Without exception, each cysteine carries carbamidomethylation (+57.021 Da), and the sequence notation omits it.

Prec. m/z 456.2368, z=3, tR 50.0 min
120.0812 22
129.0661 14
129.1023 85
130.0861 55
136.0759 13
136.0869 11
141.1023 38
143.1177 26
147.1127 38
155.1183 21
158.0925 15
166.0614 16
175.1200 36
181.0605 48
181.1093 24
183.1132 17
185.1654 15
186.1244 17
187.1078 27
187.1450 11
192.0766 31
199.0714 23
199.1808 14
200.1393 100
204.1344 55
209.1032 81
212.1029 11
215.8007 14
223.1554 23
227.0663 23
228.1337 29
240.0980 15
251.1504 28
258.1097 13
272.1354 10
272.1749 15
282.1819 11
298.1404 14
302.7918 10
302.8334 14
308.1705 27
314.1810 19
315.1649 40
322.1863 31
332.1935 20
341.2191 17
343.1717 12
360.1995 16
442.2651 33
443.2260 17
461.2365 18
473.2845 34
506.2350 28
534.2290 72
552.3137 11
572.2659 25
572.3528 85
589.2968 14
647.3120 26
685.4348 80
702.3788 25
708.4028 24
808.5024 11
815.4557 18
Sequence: EDVAHLLQEQGK
Estimated confidence: 99%
Alternative assignments: nothing close
Elemental formula: C58H95N17O21; Intensity explained: 37%; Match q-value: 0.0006; Species: Proteus mirabilis; Residues whose order the peaks leave open: E1-H5
Explained peaks:
147.11 → y(1) +K
204.13 → y(2) +G
332.19 → y(3) +Q
461.24 → y(4) +E
589.30 → y(5) +Q
702.38 → y(6) +L
815.46 → y(7) +L
129.10 → y(1)-H2O
130.09 → y(1)-NH3
186.12 → y(2)-H2O
187.11 → y(2)-NH3
314.18 → y(3)-H2O
315.16 → y(3)-NH3
443.23 → y(4)-H2O
572.27 → y(5)-NH3
227.07 → b(2)-H2O
534.23 → b(5)-H2O
647.31 → b(6)-H2O
308.17 → int(VAH)
322.19 → int(AHL)

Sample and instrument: Species in the dataset: Candida albicans and Proteus mirabilis HI4320. Conditions of this sample: strain: HI4320; medium: KBM cell culture medium; treatment: none (unconditioned medium); time: 5 h. Digestion was done with trypsin. The instrument used was Q Exactive HF.